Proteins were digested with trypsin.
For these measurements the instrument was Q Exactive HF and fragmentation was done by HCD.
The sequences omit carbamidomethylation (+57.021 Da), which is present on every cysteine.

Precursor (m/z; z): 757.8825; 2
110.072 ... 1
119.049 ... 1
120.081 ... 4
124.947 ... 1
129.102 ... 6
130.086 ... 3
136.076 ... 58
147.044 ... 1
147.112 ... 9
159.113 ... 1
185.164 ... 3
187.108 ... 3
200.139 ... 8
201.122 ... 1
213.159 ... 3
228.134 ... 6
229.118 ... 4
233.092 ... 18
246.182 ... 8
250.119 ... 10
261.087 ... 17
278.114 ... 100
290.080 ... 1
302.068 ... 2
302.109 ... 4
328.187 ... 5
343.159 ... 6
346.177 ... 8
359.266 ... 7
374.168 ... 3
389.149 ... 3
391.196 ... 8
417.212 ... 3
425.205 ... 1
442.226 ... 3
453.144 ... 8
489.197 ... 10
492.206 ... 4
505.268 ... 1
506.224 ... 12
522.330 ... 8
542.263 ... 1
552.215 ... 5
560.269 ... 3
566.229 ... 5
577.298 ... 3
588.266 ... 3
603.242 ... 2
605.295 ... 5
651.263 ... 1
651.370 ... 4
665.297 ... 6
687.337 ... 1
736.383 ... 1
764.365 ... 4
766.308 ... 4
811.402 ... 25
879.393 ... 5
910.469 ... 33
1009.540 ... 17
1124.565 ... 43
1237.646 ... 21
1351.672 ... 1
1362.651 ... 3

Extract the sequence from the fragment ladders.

For the precursor at m/z 757.8825 in charge state 2+, the neutral mass is 1513.750 Da.

y-ion ladder, read starting at the C-terminus, from H2O plus a proton (19.018):
y1 147.112: +128.094 = K
y2 246.182: +99.070 = V
y3 359.266: +113.084 = L/I
y4 522.330: +163.064 = Y
y5 651.370: +129.040 = E
y6 811.402: +160.032 = C(+57.02)
y7 910.469: +99.067 = V
y8 1009.540: +99.071 = V
y9 1124.565: +115.025 = D
y10 1237.646: +113.081 = L/I
End of the y ladder to MH+: 277.11 = a gap that fits N + Y (order open)

b ladder (N-terminus first), start = proton (1.007):
b2 278.114: +277.107 = a gap that fits N + Y (order open)
b3 391.196: +113.082 = L/I
b4 506.224: +115.028 = D
b5 605.295: +99.071 = V

So far the sequence reads <277.107>LDVVCEYLVK, with masses in place of the unread parts. L = Leu or Ile.

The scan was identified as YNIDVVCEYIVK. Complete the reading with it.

277.107 = YN (calculated 277.106)
Peptide mass: 1513.749 Da (calculated).

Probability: 99%
Matched peaks: b2 = 278.114, Y immonium = 136.076, y9 = 1124.565, y7 = 910.469, y6 = 811.402, y10 = 1237.646, y8 = 1009.540, b2-NH3 = 261.087, b4 = 506.224, b4-NH3 = 489.197, a2 = 250.119, y1 = 147.112, y2 = 246.182, y4 = 522.330, int NI-CO = 200.139, b3 = 391.196, int CEY = 453.144, y3 = 359.266, int NID = 343.159, int NI = 228.134, y1-H2O = 129.102, int CEYI = 566.229, b5 = 605.295, int VCEY = 552.215, int IDV = 328.187, y5 = 651.370, int ID = 229.118, y1-NH3 = 130.086, int NIDV = 442.226, a5 = 577.298, int IV = 213.159, b5-NH3 = 588.266, b3-NH3 = 374.168, int VCE = 389.149, int IV-CO = 185.164, int CE = 290.080, y8++ = 505.268, int ID-CO = 201.122, b6-NH3 = 687.337